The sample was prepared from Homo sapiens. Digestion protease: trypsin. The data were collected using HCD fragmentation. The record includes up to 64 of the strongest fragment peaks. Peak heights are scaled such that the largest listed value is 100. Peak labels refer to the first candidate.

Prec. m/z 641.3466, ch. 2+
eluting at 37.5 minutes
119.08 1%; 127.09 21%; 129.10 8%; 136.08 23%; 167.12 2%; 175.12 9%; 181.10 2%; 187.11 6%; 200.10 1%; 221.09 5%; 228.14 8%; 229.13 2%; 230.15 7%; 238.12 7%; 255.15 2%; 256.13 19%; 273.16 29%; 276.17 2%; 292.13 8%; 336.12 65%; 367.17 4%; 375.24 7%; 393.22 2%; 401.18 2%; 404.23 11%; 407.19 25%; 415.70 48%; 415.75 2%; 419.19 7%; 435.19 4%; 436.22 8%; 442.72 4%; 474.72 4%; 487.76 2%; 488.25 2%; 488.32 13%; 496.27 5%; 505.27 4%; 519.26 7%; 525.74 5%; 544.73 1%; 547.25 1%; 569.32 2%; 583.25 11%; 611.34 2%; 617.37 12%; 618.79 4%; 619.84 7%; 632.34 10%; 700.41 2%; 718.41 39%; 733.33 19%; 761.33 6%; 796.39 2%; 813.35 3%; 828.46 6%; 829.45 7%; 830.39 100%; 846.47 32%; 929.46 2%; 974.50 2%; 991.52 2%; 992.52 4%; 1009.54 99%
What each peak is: 175.12 [y1 +R]; 375.24 [y3 +SL]; 488.32 [y4 +L]; 617.37 [y5 +E]; 718.41 [y6 +T]; 846.47 [y7 +Q]; 1009.54 [y8 +Y]; 505.27 [y8 2+]; 569.32 [y9 2+ +K]; 273.16 [b2 +[Carbamyl]-TK]; 436.22 [b3 +Y]; 828.46 [y7-H2O]; 829.45 [y7-NH3]; 991.52 [y8-H2O]; 992.52 [y8-NH3]; 496.27 [y8-H2O 2+]; 255.15 [b2-H2O]; 256.13 [b2-NH3]; 419.19 [b3-NH3]; 547.25 [b4-NH3]; 632.34 [p-H2O 2+]; 292.13 [int. YQ]; 136.08 [Y immonium]
Matches:
* [Carbamyl]-TKYQTELSLR [high]
Chemical formula: C55H92N16O19 | Calculated mass: 1280.6725 Da | Mass error: +4.8 ppm | Explained intensity: 45% | Protein: Keratin, type I cuticular Ha1 (KRT31, Q15323) | Protein positions: 143-152 | Protein's organism: Homo sapiens | Precursor neutral mass: 1280.679 Da | Residues whose order the peaks leave open: S8-L9